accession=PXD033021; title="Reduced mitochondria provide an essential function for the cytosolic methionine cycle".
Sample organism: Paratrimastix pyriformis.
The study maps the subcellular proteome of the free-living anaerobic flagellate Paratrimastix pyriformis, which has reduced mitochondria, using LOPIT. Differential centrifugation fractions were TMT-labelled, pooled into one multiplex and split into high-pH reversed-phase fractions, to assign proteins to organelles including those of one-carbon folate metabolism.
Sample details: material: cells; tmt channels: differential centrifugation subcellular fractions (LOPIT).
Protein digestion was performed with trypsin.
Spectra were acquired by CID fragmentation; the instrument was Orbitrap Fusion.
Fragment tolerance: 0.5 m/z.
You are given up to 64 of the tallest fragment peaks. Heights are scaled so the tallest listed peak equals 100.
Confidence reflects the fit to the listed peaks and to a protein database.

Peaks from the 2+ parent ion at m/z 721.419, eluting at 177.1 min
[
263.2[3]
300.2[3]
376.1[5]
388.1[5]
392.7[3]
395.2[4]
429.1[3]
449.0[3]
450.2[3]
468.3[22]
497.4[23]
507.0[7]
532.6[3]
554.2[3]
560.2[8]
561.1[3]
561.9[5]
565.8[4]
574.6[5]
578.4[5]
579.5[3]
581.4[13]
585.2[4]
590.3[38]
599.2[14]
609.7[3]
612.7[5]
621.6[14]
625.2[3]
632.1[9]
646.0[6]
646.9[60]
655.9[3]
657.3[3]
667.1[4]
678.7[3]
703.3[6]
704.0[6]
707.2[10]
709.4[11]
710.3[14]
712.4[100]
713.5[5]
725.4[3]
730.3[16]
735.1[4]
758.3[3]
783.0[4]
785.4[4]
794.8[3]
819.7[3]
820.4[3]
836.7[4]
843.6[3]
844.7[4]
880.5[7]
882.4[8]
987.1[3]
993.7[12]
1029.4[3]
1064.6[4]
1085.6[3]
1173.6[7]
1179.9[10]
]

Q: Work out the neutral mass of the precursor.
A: 1440.823 Da, from (m/z − 1.00728) × 2.

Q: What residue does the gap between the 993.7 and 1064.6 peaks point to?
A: Gap: 70.9 | Match: alanine (A) | Residue mass: 71.0

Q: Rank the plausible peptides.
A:
* [TMT6plex]-QAGIIPALADLM (0.99)

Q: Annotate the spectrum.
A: {"y2+ +LM": 263.2, "y7+": 730.3, "b2+ +[TMT6plex]-QA": 429.1, "b4+ +GI": 599.2, "b7+ +IPA": 880.5, "b8+ +L": 993.7, "b9+ +A": 1064.6, "b10+ +D": 1179.9, "b3-H2O+": 468.3, "b4-H2O+": 581.4}

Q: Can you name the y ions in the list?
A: y2 and y7.

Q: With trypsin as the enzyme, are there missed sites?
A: Missed cleavages: none.